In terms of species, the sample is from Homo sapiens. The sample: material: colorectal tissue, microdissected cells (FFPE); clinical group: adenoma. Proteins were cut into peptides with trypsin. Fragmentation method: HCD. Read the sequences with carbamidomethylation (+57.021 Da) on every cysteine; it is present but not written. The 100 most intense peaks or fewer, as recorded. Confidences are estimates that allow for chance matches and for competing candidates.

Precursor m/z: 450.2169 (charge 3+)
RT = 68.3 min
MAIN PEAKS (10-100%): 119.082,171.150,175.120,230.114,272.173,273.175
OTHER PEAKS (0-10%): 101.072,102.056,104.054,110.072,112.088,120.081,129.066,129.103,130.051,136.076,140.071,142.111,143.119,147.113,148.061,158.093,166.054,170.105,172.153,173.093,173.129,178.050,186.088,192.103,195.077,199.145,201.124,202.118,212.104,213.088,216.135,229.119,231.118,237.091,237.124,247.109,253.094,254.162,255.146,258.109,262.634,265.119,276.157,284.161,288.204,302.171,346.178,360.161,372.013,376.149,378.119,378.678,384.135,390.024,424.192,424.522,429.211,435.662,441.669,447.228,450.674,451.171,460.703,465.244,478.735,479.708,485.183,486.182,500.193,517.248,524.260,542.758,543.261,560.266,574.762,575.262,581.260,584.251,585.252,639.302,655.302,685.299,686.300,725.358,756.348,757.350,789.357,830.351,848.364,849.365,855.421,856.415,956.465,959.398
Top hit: TQYTVTMHDPR
How sure: very high, 99%
Molecular formula: C57H89N17O19S | Bond coverage: 8 of 10 | Protein's organism: Homo sapiens | Order not fixed by the main ion series: T1-Q2, H8-D9
Annotation: 272.173 -> y2, 175.120 -> y1, 230.114 -> b2, 273.175 -> y2 isotope, 136.076 -> imm. Y, 253.094 -> internal HD, 201.124 -> internal TV, 485.183 -> internal TMHD, 756.348 -> y6, 247.109 -> internal YT-H2O, 173.129 -> internal TV-CO, 110.072 -> imm. H, 384.135 -> internal MHD, 237.124 -> internal YT-CO, 101.072 -> imm. Q, 265.119 -> internal YT, 255.146 -> y2-NH3, 855.421 -> y7, 655.302 -> y5, 212.104 -> b2-H2O, 524.260 -> y4, 254.162 -> y2-H2O, 104.054 -> imm. M, 757.350 -> y6 isotope, 262.634 -> y4++, 378.678 -> y6++, 202.118 -> a2, 486.182 -> internal TMHD isotope, 158.093 -> y1-NH3, 112.088 -> imm. R-NH3, 478.735 -> y8++, 231.118 -> b2 isotope, 956.465 -> y8, 560.266 -> y9++, 376.149 -> b3-NH3, 213.088 -> b2-NH3, 302.171 -> internal TVT, 284.161 -> internal TVT-H2O